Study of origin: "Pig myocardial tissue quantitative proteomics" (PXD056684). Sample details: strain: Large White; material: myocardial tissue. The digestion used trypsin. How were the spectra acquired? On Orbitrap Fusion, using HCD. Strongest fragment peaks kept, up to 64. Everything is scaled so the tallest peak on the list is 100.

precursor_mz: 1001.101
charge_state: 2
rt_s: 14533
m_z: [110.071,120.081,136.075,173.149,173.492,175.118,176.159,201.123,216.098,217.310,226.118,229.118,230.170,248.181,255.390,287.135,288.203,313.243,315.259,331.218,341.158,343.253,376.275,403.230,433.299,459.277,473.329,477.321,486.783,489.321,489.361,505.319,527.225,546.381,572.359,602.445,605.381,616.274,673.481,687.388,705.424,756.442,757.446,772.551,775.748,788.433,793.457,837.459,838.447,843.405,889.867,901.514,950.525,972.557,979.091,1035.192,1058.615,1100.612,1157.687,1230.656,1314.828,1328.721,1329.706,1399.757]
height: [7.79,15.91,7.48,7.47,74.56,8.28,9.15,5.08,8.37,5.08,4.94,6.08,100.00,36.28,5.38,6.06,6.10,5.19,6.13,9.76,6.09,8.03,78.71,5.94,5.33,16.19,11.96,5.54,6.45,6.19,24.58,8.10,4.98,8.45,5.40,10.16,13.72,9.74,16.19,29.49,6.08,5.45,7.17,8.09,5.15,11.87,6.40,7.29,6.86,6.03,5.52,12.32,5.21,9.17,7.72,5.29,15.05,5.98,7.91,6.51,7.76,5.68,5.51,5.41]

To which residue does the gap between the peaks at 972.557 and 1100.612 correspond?
Taking the difference yields 128.055, in agreement with glutamine (Q), residue mass 128.059.

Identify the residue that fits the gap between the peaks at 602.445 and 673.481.
The match is alanine (A): gap 71.036, residue mass 71.037.

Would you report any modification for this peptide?
Yes, as follows: a TMT 6/10/11-plex tag on the N-terminus and a TMT 6/10/11-plex tag on K14.

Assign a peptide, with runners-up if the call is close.
1. [TMT6plex]-TQLDTLAQEVALLK[TMT6plex] (0.99)

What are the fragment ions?
230.17  cleaved tag
376.28  y1
687.39  b4
489.36  y2
459.28  b2
673.48  y4
901.51  b6
788.43  b5
602.45  y3
331.22  b1
972.56  b7
772.55  y5
1314.83  y10
1100.61  b8
1328.72  b10
1399.76  b11
572.36  b3

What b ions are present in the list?
b1, b2, b3, b4, b5, b6, b7, b8, b10 and b11.

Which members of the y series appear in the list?
y1, y2, y3, y4, y5 and y10.

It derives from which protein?
C-type lectin domain family 3 member B (CLEC3B, A0A4X1TEJ3), residues 49 to 62.

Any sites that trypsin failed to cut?
No site was missed.